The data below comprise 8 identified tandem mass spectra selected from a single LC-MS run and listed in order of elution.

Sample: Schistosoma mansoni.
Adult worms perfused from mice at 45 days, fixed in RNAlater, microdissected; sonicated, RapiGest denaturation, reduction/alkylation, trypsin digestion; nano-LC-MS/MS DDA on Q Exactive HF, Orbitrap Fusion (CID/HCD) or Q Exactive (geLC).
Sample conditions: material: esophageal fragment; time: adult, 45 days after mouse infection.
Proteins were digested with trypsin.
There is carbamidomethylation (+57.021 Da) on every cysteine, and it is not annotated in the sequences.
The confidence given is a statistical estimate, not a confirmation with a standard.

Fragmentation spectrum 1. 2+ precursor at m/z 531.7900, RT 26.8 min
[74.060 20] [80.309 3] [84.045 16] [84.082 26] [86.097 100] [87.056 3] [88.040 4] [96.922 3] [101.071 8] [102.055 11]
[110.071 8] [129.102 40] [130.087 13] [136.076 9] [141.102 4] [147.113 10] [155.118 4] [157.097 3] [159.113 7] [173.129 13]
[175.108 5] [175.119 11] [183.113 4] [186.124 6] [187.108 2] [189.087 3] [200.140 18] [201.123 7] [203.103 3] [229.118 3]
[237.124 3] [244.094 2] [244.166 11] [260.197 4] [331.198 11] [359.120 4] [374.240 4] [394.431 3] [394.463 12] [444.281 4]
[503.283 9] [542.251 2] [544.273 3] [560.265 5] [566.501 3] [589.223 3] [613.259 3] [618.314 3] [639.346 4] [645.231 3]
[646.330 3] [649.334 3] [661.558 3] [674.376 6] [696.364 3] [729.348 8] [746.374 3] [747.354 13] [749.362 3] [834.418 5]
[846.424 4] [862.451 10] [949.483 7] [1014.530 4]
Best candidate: ISTSTEISPK [0.99]
Precursor error: +4.7 ppm
Fragment ions:
y_1	147.113
y_2	244.166
y_3	331.198
y_4	444.281
y_6	674.376
y_8	862.451
y_9	949.483
b_2	201.123
y_1-H2O	129.102
y_1-NH3	130.087
b_2-H2O	183.113
a_2	173.129
imm(T)	74.060
imm(E-H2O)	84.045
imm(K-NH3)	84.082
imm(L/I)	86.097
imm(E)	102.055

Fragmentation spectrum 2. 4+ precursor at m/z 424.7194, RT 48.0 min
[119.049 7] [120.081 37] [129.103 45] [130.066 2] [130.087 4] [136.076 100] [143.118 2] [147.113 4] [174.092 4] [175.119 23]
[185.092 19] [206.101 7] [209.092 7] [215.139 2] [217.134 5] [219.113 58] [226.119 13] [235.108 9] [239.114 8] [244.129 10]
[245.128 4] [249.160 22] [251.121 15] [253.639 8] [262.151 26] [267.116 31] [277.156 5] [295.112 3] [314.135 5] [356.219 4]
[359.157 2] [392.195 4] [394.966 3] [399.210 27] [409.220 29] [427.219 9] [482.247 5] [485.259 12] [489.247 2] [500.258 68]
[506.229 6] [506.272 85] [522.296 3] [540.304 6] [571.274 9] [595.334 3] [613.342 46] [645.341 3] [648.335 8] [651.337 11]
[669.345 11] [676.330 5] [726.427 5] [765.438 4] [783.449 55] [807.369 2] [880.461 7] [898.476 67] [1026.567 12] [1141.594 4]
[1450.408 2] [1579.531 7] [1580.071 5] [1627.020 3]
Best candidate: IYMFDKDGLLTHSR [0.99]
Precursor error: +2.0 ppm
Fragment ions:
y_1	175.119
y_2	262.151
y_3	399.210
y_4	500.258
y_5	613.342
y_6	726.427
y_7	783.449
y_8	898.476
y_9	1026.567
y_10	1141.594
b_2	277.156
y_2-NH3	245.128
y_4-H2O	482.247
y_5-H2O	595.334
y_7-H2O	765.438
y_8-H2O	880.461
a_2	249.160
internal LT	215.139
internal TH	239.114
internal DK	244.129
internal YM-CO	267.116
internal YM	295.112
internal DKD	359.157
imm(F)	120.081
imm(Y)	136.076

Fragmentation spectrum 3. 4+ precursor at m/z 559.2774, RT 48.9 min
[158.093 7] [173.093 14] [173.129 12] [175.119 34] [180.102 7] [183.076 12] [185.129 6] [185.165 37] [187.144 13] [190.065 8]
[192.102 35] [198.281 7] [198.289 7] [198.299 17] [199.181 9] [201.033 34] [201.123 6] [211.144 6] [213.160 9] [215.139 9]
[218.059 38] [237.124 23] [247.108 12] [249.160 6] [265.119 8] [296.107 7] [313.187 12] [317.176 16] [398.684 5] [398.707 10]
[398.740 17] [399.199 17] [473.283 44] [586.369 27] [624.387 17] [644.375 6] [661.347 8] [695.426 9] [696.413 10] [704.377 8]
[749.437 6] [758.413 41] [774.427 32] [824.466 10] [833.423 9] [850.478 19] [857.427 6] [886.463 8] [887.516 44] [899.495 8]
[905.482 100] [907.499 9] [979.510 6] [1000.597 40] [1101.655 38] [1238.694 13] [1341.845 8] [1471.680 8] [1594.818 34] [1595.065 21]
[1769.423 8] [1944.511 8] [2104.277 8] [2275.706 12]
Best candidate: GCYTAQWEHTILLRPTCK [0.90]
Precursor error: +1.5 ppm
Fragment ions:
y_5	661.347
y_6	774.427
y_7	887.516
y_8	1000.597
y_9	1101.655
y_10	1238.694
b_2	218.059
a_2	190.065
Likely interfering peptide: RVGPTLAETYIGIQR/3 at m/z 558.65, with y_1 175.119, y_4 473.283, y_5 586.369, b_6 624.387, b_8 824.466, y_7 850.478

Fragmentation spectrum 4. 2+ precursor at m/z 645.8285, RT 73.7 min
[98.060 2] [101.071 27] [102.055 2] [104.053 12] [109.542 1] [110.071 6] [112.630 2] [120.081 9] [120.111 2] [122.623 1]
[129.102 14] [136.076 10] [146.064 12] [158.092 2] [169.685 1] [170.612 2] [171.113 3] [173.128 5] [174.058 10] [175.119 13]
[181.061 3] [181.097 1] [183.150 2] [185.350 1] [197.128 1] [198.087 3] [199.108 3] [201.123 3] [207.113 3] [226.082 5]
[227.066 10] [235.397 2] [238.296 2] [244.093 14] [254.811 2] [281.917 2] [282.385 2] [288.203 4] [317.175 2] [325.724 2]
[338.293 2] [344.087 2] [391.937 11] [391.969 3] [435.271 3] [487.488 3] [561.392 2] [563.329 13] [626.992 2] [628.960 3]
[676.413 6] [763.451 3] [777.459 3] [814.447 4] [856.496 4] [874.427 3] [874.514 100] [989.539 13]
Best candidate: [Acetyl]-MQDPTLQFLR [0.99]
Precursor error: -1.1 ppm
Fragment ions:
y_1	175.119
y_2	288.203
y_3	435.271
y_4	563.329
y_5	676.413
y_6	777.459
y_7	874.514
y_8	989.539
b_1	174.058
y_1-NH3	158.092
y_7-H2O	856.496
a_1	146.064
internal PT-CO	171.113
internal PT-H2O	181.097
internal PT	199.108
internal QD	244.093
imm(Q)	101.071
imm(M)	104.053
imm(F)	120.081

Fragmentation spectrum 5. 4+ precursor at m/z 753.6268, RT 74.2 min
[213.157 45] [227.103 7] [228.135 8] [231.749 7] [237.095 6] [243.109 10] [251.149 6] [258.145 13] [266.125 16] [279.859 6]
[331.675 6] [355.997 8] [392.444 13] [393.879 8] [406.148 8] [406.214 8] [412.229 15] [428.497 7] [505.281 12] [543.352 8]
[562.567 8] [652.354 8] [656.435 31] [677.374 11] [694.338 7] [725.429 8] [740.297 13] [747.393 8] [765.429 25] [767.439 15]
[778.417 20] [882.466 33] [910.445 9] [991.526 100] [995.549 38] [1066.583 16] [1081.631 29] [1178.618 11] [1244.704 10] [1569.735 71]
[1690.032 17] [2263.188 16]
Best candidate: VLYPLHYHVWNNDYMALDELLHQK [0.90]
Precursor error: -0.6 ppm
Fragment ions:
y_3	412.229
y_6	767.439
y_7	882.466
y_8	995.549
y_9	1066.583
b_2	213.157
y_2-NH3	258.145
internal PLHYHV	747.393

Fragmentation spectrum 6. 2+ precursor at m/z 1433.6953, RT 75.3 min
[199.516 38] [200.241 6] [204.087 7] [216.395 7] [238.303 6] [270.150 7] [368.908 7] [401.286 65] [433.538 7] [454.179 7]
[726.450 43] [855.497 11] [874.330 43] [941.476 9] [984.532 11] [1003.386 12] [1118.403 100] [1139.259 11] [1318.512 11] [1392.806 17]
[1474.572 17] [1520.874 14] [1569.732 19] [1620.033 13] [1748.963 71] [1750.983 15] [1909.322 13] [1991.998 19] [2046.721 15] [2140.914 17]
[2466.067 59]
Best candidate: [Acetyl]-MEGNREDEDVEQPVLVEEPLDLIR [0.90]
Precursor error: +2.0 ppm
Fragment ions:
y_3	401.286
y_6	726.450
y_7	855.497
y_8	984.532
y_12	1392.806
y_13	1520.874
y_15	1748.963
b_7	874.330
b_8	1003.386
b_9	1118.403
b_12	1474.572
b_18	2140.914
b_21	2466.067

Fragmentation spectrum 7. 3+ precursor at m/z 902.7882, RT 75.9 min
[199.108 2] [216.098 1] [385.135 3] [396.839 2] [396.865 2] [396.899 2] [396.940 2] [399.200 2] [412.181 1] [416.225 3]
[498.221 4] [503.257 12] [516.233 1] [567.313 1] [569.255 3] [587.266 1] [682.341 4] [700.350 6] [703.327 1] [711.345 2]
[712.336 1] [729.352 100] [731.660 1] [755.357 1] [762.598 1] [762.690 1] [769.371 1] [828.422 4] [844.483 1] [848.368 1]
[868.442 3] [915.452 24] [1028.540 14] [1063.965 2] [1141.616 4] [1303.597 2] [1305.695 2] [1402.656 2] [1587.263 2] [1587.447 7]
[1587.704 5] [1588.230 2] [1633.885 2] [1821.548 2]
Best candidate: DGTELALSVNTSDVYLLSVPESPSGR [0.90]
Precursor error: +1.2 ppm
Fragment ions:
y_4	416.225
y_5	503.257
y_7	729.352
y_8	828.422
y_9	915.452
y_10	1028.540
y_11	1141.616
b_5	516.233
b_6	587.266
b_7	700.350
b_13	1303.597
b_14	1402.656
y_4-NH3	399.200
y_7-H2O	711.345
b_4-H2O	385.135
b_5-H2O	498.221
b_6-H2O	569.255
b_7-H2O	682.341
b_8-H2O	769.371
b_9-H2O	868.442
internal NT	216.098

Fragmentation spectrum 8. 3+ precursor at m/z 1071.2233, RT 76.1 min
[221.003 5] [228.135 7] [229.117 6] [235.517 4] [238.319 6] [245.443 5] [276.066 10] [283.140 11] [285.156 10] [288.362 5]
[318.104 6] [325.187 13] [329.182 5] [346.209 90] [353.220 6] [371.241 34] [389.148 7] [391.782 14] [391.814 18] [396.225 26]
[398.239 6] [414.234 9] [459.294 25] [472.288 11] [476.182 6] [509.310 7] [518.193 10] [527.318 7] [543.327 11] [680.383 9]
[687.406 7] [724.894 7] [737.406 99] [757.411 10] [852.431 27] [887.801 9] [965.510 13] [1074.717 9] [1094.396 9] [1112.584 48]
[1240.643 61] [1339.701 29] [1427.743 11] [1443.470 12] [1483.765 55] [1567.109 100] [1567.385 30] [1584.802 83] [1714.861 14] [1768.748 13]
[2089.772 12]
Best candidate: LAAGTINGLVSICDLETGSVQFLDGHATPVR [0.90]
Precursor error: +4.3 ppm
Fragment ions:
y_3	371.241
y_4	472.288
y_5	543.327
y_6	680.383
y_7	737.406
y_8	852.431
y_9	965.510
y_10	1112.584
y_11	1240.643
y_12	1339.701
y_14	1483.765
y_15	1584.802
b_5	414.234
b_6	527.318
y_4-NH3(2+)	228.135
b_5-H2O	396.225
b_6-H2O	509.310
internal DL	229.117
internal CD	276.066
internal ING	285.156
internal TIN	329.182
internal ICD	389.148
internal INGL	398.239
internal SICD	476.182
internal CDLE	518.193